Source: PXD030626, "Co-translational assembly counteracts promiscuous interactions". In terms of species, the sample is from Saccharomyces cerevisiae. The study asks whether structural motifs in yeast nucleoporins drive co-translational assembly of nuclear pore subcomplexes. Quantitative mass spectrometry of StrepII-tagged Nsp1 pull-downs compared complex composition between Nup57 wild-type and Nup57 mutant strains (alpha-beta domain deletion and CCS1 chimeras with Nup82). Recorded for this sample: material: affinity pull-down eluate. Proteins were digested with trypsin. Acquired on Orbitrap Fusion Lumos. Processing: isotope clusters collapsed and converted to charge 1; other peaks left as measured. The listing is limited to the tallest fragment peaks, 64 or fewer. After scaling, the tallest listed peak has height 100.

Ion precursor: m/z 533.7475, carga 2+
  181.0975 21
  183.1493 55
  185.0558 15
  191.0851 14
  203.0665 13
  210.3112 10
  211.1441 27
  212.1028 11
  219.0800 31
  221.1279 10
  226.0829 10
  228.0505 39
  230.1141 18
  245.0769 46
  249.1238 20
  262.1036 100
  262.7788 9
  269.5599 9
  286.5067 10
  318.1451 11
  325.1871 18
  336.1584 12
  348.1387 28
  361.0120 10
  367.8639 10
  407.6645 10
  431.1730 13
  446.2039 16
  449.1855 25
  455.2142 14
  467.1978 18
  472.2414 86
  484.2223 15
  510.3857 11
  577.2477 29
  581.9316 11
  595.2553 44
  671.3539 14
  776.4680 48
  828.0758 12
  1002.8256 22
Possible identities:
1) MSFTQPINE, very strong, 98%
Modified residues: none
Formula: C46H71N11O16S
Theoretical neutral mass: 1065.4801 Da
Matched intensity: 65%
Bond coverage: 4 of 8
Order not fixed by the main ion series: M1-S2, F3-T4, P6-I7, N8-E9
Ions assigned: int PI-CO (183.1493), a2 (191.0851), int PI (211.1441), int TQ-H2O (212.1028), b2 (219.0800), int FT-CO (221.1279), int TQ (230.1141), y2-NH3 (245.0769), int FT (249.1238), y2 (262.1036), int SFT-H2O (318.1451), int PIN (325.1871), int SFT (336.1584), b3-H2O (348.1387), b4-H2O (449.1855), y4-NH3 (455.2142), b4 (467.1978), y4 (472.2414), b5-H2O (577.2477), b5 (595.2553)